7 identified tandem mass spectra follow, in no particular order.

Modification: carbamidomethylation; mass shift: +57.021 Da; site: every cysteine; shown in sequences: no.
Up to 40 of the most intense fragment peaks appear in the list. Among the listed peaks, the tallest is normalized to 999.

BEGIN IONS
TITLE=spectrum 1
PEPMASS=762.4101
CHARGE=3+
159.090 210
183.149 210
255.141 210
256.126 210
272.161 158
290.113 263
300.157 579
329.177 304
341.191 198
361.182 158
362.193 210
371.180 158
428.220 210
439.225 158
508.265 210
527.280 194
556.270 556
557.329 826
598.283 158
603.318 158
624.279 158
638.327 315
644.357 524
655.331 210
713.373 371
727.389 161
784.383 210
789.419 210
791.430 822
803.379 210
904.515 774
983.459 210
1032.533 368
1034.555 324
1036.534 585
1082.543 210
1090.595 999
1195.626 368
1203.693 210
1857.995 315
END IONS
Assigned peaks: 557.329 -> y5; 644.357 -> y6; 791.430 -> y7; 904.515 -> y8; 1090.595 -> y9; 1203.693 -> y10; 1857.995 -> y17; 300.157 -> b3; 428.220 -> b4; 784.383 -> b8; 1082.543 -> b11; 1195.626 -> b12; 329.177 -> y3-H2O; 272.161 -> a3; 556.270 -> int. PGTTAQ; 159.090 -> imm(W)
Ranked matches:
#1 GEIQPGTTAQVLWIFSPIEAK (prob. 90%)
Mods: none

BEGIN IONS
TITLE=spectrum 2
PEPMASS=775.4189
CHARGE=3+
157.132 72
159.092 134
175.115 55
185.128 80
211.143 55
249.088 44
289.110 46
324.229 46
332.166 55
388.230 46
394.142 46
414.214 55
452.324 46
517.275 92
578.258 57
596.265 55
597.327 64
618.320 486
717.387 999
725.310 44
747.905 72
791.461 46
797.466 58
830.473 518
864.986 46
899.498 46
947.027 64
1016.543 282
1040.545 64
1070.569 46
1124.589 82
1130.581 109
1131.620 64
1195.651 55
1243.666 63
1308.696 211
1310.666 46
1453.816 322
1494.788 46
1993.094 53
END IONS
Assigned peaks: 388.230 -> y3; 517.275 -> y4; 618.320 -> y5; 717.387 -> y6; 830.473 -> y7; 1016.543 -> y8; 1130.581 -> y9; 1243.666 -> y10; 1453.816 -> y12; 791.461 -> y13++; 864.986 -> y14++; 1993.094 -> y16; 1070.569 -> y17++; 185.128 -> b2; 332.166 -> b3; 596.265 -> b5; 1308.696 -> b11; 1494.788 -> b12; 747.905 -> b12++; 578.258 -> b5-H2O; 157.132 -> a2; 211.143 -> int. PL; 249.088 -> int. M[Oxidation]T; 324.229 -> int. PLL; 414.214 -> int. LNW; 452.324 -> int. KPLL; 159.092 -> imm(W)
Ranked matches:
#1 ALM[Oxidation]TYFKPLLNWLVTENVR (prob. 99%)
Mods: oxidation on M3

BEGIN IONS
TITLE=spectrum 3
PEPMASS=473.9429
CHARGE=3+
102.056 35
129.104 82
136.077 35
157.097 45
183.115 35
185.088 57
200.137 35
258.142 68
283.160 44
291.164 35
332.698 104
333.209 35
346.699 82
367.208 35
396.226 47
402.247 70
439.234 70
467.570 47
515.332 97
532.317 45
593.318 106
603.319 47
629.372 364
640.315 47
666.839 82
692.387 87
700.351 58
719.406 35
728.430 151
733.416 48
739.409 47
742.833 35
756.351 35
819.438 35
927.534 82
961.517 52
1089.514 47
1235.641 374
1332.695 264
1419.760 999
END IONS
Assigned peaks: 402.247 -> y3; 515.332 -> y4; 629.372 -> y5; 728.430 -> y6; 593.318 -> b5; 692.387 -> b6; 346.699 -> b6++; 396.226 -> b7++; 102.056 -> imm(E)
Ranked matches:
#1 GIRHEVVNINLR (prob. 90%)
Mods: none

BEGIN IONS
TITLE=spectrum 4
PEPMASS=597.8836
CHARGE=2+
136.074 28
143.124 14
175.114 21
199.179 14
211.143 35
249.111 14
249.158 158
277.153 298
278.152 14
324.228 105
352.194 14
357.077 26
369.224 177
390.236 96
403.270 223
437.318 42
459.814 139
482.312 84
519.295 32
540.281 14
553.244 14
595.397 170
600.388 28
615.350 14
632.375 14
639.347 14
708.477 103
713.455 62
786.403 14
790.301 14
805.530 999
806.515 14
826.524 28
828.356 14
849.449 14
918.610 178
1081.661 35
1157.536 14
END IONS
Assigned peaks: 369.224 -> y3; 482.312 -> y4; 595.397 -> y5; 708.477 -> y6; 805.530 -> y7; 403.270 -> y7++; 918.610 -> y8; 459.814 -> y8++; 1081.661 -> y9; 277.153 -> b2; 390.236 -> b3; 713.455 -> b6; 352.194 -> y3-NH3; 249.158 -> a2; 211.143 -> int. LP; 324.228 -> int. LPL; 136.074 -> imm(Y)
Ranked matches:
#1 IYLPLLLPPR (prob. 99%)
Mods: none

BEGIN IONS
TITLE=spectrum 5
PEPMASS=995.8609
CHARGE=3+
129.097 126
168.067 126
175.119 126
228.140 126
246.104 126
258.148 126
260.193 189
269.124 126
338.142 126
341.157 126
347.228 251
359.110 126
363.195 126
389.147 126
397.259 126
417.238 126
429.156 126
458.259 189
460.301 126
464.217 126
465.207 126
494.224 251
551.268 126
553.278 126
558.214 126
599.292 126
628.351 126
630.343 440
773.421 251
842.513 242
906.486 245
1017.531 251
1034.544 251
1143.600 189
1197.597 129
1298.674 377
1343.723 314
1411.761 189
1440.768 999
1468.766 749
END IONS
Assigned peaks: 175.119 -> y1; 363.195 -> y3; 842.513 -> y8; 1143.600 -> y11; 1343.723 -> y13; 1440.768 -> y14; 246.104 -> b3; 458.259 -> b5; 258.148 -> y5-H2O++; 553.278 -> b12-H2O++
Ranked matches:
#1 TSGLVVESGHGVSHVVPISEGDVLPGLTSR (prob. 90%)
Mods: none

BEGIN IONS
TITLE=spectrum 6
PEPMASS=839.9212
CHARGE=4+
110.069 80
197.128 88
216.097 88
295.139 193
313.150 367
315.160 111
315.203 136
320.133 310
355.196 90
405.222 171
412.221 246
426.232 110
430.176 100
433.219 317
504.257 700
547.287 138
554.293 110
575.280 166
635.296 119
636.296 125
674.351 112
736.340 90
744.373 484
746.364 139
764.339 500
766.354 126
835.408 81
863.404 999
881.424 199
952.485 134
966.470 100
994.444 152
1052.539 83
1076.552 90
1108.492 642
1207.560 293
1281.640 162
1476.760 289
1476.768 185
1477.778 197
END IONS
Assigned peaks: 315.203 -> y3; 744.373 -> y7; 881.424 -> y8; 1476.760 -> y15; 320.133 -> b3; 433.219 -> b4; 504.257 -> b5; 635.296 -> b6; 764.339 -> b7; 863.404 -> b8; 994.444 -> b9; 1108.492 -> b10; 1207.560 -> b11; 315.160 -> y6-H2O++; 405.222 -> a4; 736.340 -> a7; 835.408 -> precursor-H2O++++; 197.128 -> int. VP; 216.097 -> int. SQ; 295.139 -> int. PSQ-H2O; 313.150 -> int. PSQ; 355.196 -> int. PVGT; 412.221 -> int. VPSQ; 426.232 -> int. PVGTA; 430.176 -> int. PATC; 575.280 -> int. PSQVY; 674.351 -> int. PSQVYV; 110.069 -> imm(H)
Ranked matches:
#1 [Gln->pyro-Glu]-QAHLAMEVMNVPSQVYVPVGTAVAHPATCPAK (prob. 90%)
Mods: cyclisation to pyroglutamate on the N-terminus

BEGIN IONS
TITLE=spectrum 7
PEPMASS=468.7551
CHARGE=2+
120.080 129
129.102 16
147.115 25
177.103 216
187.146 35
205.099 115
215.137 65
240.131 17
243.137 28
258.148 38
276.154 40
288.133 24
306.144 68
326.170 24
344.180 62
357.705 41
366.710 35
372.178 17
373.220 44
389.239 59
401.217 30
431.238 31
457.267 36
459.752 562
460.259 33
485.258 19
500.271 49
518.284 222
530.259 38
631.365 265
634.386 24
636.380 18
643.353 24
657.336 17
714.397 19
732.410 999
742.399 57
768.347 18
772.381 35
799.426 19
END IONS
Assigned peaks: 147.115 -> y1; 276.154 -> y2; 389.239 -> y3; 518.284 -> y4; 631.365 -> y5; 732.410 -> y6; 366.710 -> y6++; 205.099 -> b2; 306.144 -> b3; 129.102 -> y1-H2O; 258.148 -> y2-H2O; 500.271 -> y4-H2O; 714.397 -> y6-H2O; 357.705 -> y6-H2O++; 431.238 -> y7-H2O++; 288.133 -> b3-H2O; 401.217 -> b4-H2O; 530.259 -> b5-H2O; 643.353 -> b6-H2O; 772.381 -> b7-H2O; 177.103 -> a2; 459.752 -> precursor-H2O++; 187.146 -> int. TL-CO; 215.137 -> int. TL; 326.170 -> int. TLE-H2O; 344.180 -> int. TLE; 372.178 -> int. EIE; 457.267 -> int. TLEI; 485.258 -> int. LEIE; 120.080 -> imm(F)
Ranked matches:
#1 GFTLEIEK (prob. 99%)
Mods: none

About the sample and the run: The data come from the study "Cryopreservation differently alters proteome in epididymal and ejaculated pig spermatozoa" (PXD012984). The origin of the sample is Sus scrofa domesticus. The study compares the proteome of fresh and frozen-thawed boar spermatozoa taken from the cauda epididymis and from the ejaculate of the same boars, which differ in how well they survive freezing. Four sperm sources (fresh and frozen-thawed, epididymal and ejaculated) were quantified by SWATH with three technical replicates each. Recorded for this sample: material: spermatozoa. Digest: trypsin. Data acquired on TripleTOF 5600.